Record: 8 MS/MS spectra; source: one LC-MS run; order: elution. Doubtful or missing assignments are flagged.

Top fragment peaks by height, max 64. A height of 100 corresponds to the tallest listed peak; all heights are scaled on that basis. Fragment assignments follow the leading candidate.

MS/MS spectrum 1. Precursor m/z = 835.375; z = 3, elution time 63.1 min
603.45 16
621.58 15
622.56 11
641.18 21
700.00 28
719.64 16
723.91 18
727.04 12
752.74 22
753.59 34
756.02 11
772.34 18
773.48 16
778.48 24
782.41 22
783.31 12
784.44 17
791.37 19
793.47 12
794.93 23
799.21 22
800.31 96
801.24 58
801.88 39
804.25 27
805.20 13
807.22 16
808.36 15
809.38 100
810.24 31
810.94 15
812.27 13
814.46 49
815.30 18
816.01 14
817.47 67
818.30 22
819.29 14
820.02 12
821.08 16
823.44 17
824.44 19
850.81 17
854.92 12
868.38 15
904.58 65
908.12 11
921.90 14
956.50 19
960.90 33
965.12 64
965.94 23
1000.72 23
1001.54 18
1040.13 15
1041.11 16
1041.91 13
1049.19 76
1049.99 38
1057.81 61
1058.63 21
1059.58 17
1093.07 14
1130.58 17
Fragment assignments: 850.81 y14^2, 908.12 y15^2, 965.12 y16^2, 1000.72 y17^2, 1057.81 y18^2, 1093.07 y19^2, 804.25 b8, 816.01 b15^2, 805.20 b8 13C
Sequence: GDFANANNFDN[Deamidated]TYGQVSEDLRR (weak) / GDFANANN[Deamidated]FDNTYGQVSEDLRR (very weak) / GDFANANNFDNTYGQ[Deamidated]VSEDLRR (very weak)
The peaks do not settle the modification site.

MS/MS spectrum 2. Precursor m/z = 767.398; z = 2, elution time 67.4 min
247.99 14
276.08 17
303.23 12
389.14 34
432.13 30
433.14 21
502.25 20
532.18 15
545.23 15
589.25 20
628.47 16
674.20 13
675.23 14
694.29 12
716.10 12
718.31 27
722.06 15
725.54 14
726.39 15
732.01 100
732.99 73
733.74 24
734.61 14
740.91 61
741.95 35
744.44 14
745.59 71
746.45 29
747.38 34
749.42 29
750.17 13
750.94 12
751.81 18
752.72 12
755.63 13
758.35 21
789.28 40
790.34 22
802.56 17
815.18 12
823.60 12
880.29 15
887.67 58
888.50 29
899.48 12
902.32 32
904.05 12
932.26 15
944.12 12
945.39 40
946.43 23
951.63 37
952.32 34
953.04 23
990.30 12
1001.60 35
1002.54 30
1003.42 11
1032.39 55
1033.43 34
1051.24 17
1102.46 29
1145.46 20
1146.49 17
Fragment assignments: 303.23 y2, 432.13 y3, 545.23 y4, 674.20 y5, 789.28 y6, 945.39 y8, 1032.39 y9, 1145.46 y10, 276.08 b2, 389.14 b3, 502.25 b4, 589.25 b5, 1102.46 b10, 247.99 a2, 758.35 precursor-18^2, 790.34 y6 13C, 946.43 y8 13C, 1033.43 y9 13C, 1146.49 y10 13C
Sequence: [Carbamidomethyl]-AFLLSGVDELEQR (weak)

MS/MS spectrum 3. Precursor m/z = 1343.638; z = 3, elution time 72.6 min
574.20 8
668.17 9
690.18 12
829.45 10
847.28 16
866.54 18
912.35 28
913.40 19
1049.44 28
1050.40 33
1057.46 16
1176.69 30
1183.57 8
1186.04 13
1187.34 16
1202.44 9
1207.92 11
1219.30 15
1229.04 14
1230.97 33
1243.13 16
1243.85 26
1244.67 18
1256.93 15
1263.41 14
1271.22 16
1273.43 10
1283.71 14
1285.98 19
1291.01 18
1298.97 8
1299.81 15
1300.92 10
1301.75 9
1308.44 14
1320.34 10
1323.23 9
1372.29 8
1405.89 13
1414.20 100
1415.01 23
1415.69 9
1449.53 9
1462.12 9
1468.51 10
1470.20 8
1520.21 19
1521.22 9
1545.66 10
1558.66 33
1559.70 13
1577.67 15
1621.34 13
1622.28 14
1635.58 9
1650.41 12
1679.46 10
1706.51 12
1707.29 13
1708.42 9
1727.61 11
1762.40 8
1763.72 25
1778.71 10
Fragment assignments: 1050.40 y10, 1057.46 y19^2, 1243.85 y22^2, 1414.20 y25^2, 1520.21 y27^2, 1577.67 y28^2, 1621.34 y29^2, 1706.51 y31^2, 1763.72 y32^2, 1558.66 b27^2, 1727.61 b31^2, 1183.57 b11-18, 1186.04 y21^2 or b21^2
Sequence: FILQDLGSDVIPEDDEERGELYDDVDHPAAVSSPQ[Deamidated]R as its M+1 isotope (strong)

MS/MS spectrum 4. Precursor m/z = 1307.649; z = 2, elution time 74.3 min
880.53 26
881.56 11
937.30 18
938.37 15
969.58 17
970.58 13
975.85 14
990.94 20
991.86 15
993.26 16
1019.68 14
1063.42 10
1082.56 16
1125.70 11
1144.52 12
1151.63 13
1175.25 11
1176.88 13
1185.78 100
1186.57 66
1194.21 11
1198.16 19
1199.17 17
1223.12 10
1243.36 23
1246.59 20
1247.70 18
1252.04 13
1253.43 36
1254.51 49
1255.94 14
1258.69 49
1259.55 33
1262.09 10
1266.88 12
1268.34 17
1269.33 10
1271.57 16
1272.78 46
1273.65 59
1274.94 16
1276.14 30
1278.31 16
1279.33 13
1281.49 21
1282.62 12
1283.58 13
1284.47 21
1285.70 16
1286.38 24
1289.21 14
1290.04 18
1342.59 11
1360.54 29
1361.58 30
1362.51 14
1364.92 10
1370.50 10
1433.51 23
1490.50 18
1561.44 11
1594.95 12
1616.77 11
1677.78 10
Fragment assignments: 1253.43 y11, 880.53 b8, 937.30 b9, 1360.54 b13, 1677.78 b16, 1185.78 b22^2, 1342.59 b13-18, 881.56 b8 13C, 1361.58 b13 13C
Sequence: ERIPEALAGPPNDFGLFLSDDDPK as its M+1 isotope (weak)

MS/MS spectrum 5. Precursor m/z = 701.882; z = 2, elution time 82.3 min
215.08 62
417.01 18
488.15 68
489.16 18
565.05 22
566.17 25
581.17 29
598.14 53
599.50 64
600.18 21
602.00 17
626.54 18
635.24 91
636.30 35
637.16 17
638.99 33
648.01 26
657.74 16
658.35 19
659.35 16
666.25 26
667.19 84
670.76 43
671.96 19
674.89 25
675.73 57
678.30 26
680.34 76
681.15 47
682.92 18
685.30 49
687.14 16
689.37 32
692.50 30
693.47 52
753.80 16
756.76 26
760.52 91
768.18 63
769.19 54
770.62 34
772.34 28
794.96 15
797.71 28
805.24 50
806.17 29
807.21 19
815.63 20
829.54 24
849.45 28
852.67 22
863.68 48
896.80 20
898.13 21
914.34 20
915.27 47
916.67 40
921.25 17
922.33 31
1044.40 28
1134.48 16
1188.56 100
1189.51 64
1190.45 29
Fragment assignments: 215.08 y2, 488.15 y5, 635.24 y6, 805.24 y8, 598.14 b6, 768.18 b8, 915.27 b9, 1044.40 b10, 1188.56 b12, 489.16 y5 13C, 636.30 y6 13C, 806.17 y8 13C, 1189.51 b12 13C
Sequence: [Carbamidomethyl]-LGGSLIVAFEGSPV (very weak)

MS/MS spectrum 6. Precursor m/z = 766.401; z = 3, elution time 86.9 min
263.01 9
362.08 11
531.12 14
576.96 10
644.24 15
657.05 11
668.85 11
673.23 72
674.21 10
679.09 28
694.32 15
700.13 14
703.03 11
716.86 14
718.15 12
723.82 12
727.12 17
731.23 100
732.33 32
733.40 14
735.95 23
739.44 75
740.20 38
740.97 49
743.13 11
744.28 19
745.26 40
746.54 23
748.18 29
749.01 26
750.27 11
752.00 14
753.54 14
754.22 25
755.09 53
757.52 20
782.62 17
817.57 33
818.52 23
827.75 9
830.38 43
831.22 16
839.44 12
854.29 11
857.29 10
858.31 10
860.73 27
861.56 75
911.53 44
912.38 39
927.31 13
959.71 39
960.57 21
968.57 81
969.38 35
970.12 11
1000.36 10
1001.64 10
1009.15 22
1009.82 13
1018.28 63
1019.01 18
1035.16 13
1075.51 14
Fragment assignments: 744.28 y6, 668.85 y11^2, 817.57 y14^2, 911.53 y16^2, 968.57 y17^2, 1018.28 y18^2, 1075.51 y19^2, 263.01 b2, 362.08 b3
Sequence: FDVNTSAVQVLIEHIGNLD[Carbamidomethyl]R (very weak) / FDVNTSAVQVLIEH[Carbamidomethyl]IGNLDR (very weak)
The peaks do not settle the modification site.

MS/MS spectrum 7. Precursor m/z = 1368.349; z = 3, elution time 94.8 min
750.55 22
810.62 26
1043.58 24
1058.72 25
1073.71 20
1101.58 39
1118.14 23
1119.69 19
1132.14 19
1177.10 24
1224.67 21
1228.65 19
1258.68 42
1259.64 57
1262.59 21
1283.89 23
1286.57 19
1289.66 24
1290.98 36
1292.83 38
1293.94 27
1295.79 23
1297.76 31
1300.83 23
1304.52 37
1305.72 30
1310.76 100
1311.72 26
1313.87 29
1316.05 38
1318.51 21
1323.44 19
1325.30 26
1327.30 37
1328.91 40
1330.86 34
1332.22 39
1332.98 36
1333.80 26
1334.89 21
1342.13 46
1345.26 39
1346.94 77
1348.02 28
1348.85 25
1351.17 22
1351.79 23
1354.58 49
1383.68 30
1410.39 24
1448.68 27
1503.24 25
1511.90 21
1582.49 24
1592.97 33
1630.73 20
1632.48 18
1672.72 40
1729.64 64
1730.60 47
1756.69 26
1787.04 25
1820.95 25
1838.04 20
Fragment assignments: 1043.58 y9, 1101.58 y20^2, 1332.22 y24^2, 1672.72 y29^2, 1729.64 y30^2, 1224.67 y32^3, 1820.95 b32-18^2
Sequence: LSTETINC[Carbamidomethyl]YQQTC[Carbamidomethyl]TSLSATDRTETLALLQQVMGVLR as its M+1 isotope (weak)

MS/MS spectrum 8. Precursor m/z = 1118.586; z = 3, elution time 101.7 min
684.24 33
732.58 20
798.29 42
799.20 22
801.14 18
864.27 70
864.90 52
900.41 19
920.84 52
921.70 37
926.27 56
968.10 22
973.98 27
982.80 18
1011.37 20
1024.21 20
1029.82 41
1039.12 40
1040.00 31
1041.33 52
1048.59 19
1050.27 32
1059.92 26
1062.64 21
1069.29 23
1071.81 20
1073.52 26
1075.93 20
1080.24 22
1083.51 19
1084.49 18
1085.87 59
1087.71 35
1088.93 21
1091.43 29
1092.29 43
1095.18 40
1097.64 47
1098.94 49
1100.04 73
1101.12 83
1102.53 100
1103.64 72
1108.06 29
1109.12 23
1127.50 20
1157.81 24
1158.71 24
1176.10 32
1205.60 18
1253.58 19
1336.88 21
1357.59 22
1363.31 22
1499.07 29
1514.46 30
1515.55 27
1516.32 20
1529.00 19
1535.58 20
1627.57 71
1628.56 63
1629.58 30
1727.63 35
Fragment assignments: 684.24 y6, 798.29 y7, 926.27 y8, 1039.12 y9, 864.27 y15^2, 920.84 y16^2, 1098.94 y19^2, 1357.59 y23^2, 801.14 b7, 900.41 b8, 1514.46 b13, 1627.57 b14, 1157.81 b20^2, 968.10 y17-18^2, 1011.37 b9-18, 1205.60 b21-18^2, 799.20 y7 13C, 1040.00 y9 13C, 1515.55 b13 13C, 1628.56 b14 13C
Sequence: [Carbamidomethyl]-GQVLSVC[Carbamidomethyl]VEEENIIPYITNVLQNPDLALR (weak)

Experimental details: Proteolysis: trypsin. Fragmentation was done with CID. Fragments were measured at unit resolution, so match them within 0.5 m/z.